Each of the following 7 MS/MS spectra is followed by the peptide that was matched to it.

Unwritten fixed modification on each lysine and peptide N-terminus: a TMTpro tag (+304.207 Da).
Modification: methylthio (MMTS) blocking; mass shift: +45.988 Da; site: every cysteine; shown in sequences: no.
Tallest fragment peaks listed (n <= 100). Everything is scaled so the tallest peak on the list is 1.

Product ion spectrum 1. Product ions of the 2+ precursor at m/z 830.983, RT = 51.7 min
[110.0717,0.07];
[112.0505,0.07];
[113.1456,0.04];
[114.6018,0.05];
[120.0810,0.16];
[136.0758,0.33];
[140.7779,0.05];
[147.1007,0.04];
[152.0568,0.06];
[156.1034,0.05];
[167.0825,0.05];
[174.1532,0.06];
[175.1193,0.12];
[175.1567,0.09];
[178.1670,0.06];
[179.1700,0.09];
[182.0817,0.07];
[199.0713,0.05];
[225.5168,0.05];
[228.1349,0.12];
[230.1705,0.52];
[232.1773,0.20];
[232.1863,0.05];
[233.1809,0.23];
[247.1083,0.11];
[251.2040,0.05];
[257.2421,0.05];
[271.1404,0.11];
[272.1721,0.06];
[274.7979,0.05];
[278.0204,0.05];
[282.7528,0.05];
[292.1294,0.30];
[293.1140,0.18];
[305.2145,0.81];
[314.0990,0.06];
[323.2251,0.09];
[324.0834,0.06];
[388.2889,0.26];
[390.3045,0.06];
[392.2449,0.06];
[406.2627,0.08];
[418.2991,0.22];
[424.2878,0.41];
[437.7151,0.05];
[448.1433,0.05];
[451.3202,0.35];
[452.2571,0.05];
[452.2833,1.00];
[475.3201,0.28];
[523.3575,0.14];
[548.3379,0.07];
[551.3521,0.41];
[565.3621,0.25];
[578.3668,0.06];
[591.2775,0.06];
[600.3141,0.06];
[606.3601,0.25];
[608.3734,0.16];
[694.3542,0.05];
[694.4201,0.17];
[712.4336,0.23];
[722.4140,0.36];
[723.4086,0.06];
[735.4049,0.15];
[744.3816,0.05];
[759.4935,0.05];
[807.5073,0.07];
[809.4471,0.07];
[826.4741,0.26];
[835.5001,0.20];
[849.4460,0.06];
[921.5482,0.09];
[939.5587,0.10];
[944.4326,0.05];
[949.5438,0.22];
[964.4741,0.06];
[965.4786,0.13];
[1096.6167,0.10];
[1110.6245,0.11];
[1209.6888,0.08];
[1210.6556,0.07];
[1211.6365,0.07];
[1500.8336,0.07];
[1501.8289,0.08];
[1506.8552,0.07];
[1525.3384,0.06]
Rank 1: NRFLNFNK
Confidence: good
Runners-up: none found
PTMs: only the fixed ones
Calculated monoisotopic mass: 1659.9706 Da
Neutral mass: 1659.951 Da
Stretches of unproven order: N1-F3
Peak annotations: 305.2145 = tag ion, 722.4140 = b3, 451.3202 = y1, 826.4741 = y4, 565.3621 = y2, 712.4336 = y3, 949.5438 = b5, 835.5001 = b4, 694.4201 = a3, 120.0810 = immonium F, 939.5587 = y5, 1096.6167 = b6, 548.3379 = y2-NH3, 809.4471 = y4-NH3, 1210.6556 = b7

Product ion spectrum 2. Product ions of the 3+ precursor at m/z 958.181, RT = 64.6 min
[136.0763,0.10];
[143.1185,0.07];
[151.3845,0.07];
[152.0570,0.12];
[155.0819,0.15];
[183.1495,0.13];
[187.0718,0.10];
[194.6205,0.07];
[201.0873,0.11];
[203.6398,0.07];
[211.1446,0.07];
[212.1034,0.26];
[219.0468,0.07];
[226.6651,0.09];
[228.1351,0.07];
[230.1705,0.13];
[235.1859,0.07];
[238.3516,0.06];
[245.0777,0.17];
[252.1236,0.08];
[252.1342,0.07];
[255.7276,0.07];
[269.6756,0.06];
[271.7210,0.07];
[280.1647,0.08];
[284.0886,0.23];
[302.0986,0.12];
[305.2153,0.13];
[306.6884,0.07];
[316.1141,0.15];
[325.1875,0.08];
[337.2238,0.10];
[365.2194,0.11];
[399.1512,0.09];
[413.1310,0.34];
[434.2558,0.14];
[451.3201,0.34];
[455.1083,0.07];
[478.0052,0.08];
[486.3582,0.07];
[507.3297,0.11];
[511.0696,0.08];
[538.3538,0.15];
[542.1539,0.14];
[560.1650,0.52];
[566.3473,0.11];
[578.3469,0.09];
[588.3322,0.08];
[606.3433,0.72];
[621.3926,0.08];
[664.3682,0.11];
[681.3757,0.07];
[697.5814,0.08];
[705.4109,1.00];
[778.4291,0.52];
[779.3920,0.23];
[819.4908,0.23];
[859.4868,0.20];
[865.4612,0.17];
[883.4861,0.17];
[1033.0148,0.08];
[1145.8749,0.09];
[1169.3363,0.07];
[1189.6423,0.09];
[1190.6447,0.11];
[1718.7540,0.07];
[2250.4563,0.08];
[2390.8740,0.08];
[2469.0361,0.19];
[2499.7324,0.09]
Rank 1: ETAVPGPLGIEDISPNLSPDDK
Confidence: good
Runners-up: none found
PTMs: only the fixed ones
Calculated monoisotopic mass: 2871.5363 Da
Neutral mass: 2871.521 Da
Stretches of unproven order: T2-A3, P5-G6, P7-S14, P15-L17
Peak annotations: 705.4109 = b4, 606.3433 = b3, 778.4291 = y4, 451.3201 = y1, 859.4868 = b6, 865.4612 = y5, 434.2558 = b1, 305.2153 = tag ion, 365.2194 = internal PGPL, 1190.6447 = y8 iso1, 566.3473 = y2, 1189.6423 = y8, 578.3469 = a3, 325.1875 = internal PNL, 588.3322 = b3-H2O, 681.3757 = y3, 252.1342 = internal PGP

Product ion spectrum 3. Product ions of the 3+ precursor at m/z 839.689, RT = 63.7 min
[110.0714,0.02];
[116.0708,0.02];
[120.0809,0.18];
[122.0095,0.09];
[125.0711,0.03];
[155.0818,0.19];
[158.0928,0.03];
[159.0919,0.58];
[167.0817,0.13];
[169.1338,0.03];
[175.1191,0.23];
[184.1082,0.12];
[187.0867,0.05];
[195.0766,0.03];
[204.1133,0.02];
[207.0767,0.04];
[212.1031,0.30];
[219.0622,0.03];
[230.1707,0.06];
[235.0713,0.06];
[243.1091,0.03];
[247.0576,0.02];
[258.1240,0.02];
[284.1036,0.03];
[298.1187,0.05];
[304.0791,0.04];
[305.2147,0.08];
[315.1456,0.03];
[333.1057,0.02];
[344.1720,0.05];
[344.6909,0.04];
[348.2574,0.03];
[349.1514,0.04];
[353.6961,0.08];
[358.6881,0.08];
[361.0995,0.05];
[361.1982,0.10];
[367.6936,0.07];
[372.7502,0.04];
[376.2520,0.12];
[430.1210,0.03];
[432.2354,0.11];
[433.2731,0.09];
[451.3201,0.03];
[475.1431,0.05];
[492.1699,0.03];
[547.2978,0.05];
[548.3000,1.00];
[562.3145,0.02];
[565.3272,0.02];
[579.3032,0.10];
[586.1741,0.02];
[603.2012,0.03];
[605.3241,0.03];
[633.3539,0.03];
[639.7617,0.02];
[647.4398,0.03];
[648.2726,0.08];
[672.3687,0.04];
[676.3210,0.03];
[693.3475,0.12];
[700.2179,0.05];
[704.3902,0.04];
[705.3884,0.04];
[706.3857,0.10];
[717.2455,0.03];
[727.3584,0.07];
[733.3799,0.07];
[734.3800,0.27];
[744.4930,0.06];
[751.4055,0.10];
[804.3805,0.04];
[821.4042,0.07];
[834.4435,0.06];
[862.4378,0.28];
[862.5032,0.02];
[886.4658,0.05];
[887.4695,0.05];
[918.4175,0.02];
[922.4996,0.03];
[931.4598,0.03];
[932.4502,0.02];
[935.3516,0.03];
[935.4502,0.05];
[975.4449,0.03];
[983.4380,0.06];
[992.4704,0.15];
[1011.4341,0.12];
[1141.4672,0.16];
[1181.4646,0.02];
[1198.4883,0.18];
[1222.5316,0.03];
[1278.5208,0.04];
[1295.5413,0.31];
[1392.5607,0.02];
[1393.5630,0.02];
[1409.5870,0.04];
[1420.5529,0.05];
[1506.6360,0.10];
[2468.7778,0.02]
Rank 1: AGDWQCPNPGCGNQNFAWR
Confidence: firm
Runners-up: none found
PTMs: only the fixed ones
Calculated monoisotopic mass: 2516.0567 Da
Neutral mass: 2516.045 Da
Stretches of unproven order: none
Peak annotations: 548.3000 = b3, 159.0919 = immonium W, 1295.5413 = y11, 212.1031 = internal PN, 862.4378 = b5, 734.3800 = b4, 175.1191 = y1, 155.0818 = internal PG, 1198.4883 = y10, 120.0809 = immonium F, 1141.4672 = y9, 992.4704 = y8, 376.2520 = b1, 693.3475 = y5, 184.1082 = internal PN-CO, 1011.4341 = b6, 432.2354 = y3, 1506.6360 = y13, 579.3032 = y4, 361.1982 = y2, 706.3857 = a4, 433.2731 = b2, 305.2147 = tag ion, 648.2726 = y11++, 821.4042 = y6, 834.4435 = a5, 983.4380 = a6, 344.1720 = y2-NH3, 361.0995 = internal CPN, 475.1431 = internal PGCGN, 935.4502 = y7, 1278.5208 = y11-NH3, 1409.5870 = y12, 304.0791 = internal PGC, 804.3805 = y6-NH3, 676.3210 = y5-NH3, 1222.5316 = b8, 158.0928 = y1-NH3, 975.4449 = y8-NH3, 315.1456 = internal WQ, 243.1091 = internal NQ, 348.2574 = a1, 603.2012 = internal PGCGNQ, 219.0622 = internal CP-CO, 1181.4646 = y10-NH3, 258.1240 = internal AW, 247.0576 = internal CP, 639.7617 = y11-NH3++, 1393.5630 = y12-NH3 iso1, 918.4175 = y7-NH3, 1392.5607 = y12-NH3

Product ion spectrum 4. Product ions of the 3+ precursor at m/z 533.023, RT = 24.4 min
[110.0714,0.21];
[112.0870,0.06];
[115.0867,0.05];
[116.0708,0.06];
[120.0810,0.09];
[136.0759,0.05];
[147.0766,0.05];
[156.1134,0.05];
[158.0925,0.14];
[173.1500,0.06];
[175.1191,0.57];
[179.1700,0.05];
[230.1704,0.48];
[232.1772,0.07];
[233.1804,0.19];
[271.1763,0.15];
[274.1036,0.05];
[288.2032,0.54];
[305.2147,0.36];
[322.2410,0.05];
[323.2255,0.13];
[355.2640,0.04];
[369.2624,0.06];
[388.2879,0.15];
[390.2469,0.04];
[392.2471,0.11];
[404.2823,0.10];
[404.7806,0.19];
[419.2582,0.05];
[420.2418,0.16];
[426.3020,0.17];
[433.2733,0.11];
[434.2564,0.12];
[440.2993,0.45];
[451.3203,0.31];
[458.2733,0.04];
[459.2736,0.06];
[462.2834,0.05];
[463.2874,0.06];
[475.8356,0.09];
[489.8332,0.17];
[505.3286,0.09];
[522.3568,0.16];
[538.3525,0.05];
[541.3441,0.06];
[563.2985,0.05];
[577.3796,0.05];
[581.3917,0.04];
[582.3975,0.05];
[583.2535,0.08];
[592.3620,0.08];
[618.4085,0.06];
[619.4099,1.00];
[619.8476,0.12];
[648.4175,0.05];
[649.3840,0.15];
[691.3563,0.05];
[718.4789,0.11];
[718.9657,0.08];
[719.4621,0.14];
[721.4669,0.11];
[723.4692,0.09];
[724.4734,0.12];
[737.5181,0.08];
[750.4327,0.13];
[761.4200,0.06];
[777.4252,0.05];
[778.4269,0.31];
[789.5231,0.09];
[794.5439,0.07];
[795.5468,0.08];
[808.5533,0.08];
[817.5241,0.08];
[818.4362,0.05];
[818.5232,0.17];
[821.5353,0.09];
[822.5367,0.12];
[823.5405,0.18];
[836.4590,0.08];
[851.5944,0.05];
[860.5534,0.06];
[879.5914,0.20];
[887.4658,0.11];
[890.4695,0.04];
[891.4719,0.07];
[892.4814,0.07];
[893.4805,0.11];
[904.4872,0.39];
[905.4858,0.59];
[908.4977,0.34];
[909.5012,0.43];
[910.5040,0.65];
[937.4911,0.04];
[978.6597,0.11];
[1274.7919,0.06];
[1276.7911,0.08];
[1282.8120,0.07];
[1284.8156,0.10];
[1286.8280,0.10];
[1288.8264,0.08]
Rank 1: KAAVPAK
Confidence: firm
Runners-up: none found
PTMs: only the fixed ones
Calculated monoisotopic mass: 1596.0544 Da
Neutral mass: 1596.047 Da
Stretches of unproven order: none
Peak annotations: 619.4099 = y3, 440.2993 = b3++, 305.2147 = tag ion, 451.3203 = y1, 879.5914 = b3, 404.7806 = b2++, 489.8332 = b4++, 522.3568 = y2, 978.6597 = b4, 718.4789 = y4, 505.3286 = y2-NH3, 789.5231 = y5, 808.5533 = b2, 737.5181 = b1, 369.2624 = b1++, 860.5534 = y6, 851.5944 = a3

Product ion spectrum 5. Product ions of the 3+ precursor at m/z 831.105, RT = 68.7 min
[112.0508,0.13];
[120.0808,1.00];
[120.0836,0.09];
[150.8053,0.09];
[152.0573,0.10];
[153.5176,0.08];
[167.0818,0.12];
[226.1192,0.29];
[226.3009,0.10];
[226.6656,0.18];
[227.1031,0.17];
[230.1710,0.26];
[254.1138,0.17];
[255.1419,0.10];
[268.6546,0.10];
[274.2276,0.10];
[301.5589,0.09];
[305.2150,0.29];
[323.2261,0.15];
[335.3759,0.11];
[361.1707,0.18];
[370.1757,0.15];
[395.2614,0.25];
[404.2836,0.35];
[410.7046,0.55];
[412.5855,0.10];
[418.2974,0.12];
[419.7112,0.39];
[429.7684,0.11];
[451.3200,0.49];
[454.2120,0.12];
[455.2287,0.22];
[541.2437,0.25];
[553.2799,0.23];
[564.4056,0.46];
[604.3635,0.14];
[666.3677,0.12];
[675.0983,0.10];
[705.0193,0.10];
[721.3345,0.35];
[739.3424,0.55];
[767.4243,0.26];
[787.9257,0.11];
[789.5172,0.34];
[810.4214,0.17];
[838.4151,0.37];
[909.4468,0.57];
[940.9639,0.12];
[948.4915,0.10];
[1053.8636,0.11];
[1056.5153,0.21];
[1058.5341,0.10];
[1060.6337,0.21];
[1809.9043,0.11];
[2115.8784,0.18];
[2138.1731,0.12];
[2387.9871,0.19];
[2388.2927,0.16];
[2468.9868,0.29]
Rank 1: CSPTVAFVEFPSSPQLK
Confidence: firm
Runners-up: none found
PTMs: only the fixed ones
Calculated monoisotopic mass: 2490.3148 Da
Neutral mass: 2490.293 Da
Stretches of unproven order: P3-T4, V8-F10, P11-S13, P14-Q15
Peak annotations: 120.0808 = immonium F, 909.4468 = b6, 739.3424 = b4, 451.3200 = y1, 564.4056 = y2, 838.4151 = b5, 721.3345 = b4-H2O, 789.5172 = y4, 226.1192 = internal PQ, 305.2150 = tag ion, 395.2614 = y4++, 541.2437 = b2, 1060.6337 = y7, 1056.5153 = b7, 810.4214 = a5, 454.2120 = b1, 429.7684 = y5-H2O++

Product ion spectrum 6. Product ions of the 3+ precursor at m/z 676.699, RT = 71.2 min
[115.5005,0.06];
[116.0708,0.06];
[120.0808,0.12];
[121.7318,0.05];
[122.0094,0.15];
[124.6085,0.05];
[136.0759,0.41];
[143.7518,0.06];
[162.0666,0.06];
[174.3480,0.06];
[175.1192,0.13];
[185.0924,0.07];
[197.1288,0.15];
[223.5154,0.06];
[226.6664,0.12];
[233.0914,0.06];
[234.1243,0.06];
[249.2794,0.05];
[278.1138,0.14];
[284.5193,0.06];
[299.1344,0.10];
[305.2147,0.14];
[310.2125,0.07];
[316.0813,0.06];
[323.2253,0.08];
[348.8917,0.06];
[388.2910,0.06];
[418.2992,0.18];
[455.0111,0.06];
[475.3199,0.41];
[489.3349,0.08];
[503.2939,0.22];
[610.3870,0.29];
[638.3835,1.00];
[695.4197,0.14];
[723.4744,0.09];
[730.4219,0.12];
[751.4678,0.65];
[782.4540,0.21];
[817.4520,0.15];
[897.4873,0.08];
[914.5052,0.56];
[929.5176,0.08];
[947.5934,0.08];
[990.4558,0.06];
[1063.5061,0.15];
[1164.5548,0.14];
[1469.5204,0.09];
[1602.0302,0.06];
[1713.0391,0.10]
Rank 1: LGYILTCPSNLGTGLR
Confidence: firm
Runners-up: none found
PTMs: only the fixed ones
Calculated monoisotopic mass: 2027.0868 Da
Neutral mass: 2027.075 Da
Stretches of unproven order: N10-L11, G12-L15
Peak annotations: 638.3835 = b3, 751.4678 = b4, 914.5052 = y9, 136.0759 = immonium Y, 475.3199 = b2, 610.3870 = a3, 503.2939 = y5, 418.2992 = b1, 1063.5061 = y10, 817.4520 = y8, 305.2147 = tag ion, 1164.5548 = y11, 175.1192 = y1, 730.4219 = y7, 299.1344 = internal PSN, 723.4744 = a4, 947.5934 = b6-H2O, 897.4873 = y9-NH3, 185.0924 = internal PS

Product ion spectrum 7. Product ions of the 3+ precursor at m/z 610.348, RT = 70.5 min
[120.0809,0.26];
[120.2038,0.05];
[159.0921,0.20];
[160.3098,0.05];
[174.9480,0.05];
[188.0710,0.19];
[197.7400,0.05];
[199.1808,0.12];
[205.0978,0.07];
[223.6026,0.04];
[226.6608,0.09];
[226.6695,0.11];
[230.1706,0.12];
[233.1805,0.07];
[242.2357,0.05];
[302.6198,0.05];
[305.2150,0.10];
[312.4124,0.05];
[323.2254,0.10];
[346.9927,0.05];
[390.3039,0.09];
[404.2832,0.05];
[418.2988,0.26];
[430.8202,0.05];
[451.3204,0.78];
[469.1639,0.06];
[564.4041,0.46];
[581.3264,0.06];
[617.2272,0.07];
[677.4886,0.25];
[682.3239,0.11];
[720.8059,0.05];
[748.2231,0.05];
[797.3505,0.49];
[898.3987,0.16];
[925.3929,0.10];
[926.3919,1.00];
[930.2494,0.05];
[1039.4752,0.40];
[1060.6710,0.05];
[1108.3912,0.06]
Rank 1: ICDDELILIK
Confidence: firm
Runners-up: none found
PTMs: only the fixed ones
Calculated monoisotopic mass: 1828.0335 Da
Neutral mass: 1828.022 Da
Stretches of unproven order: C2-D3
Peak annotations: 926.3919 = b5, 451.3204 = y1, 797.3505 = b4, 564.4041 = y2, 1039.4752 = b6, 418.2988 = b1, 677.4886 = y3, 898.3987 = a5, 682.3239 = b3, 305.2150 = tag ion, 390.3039 = a1

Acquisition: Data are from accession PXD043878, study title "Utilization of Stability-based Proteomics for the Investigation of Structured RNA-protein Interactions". Material from Homo sapiens was analysed. Conditions of this sample: strain: LNCaP; material: nuclear lysate. For digestion, trypsin was used. MS/MS on Orbitrap Exploris 480, fragmentation by HCD.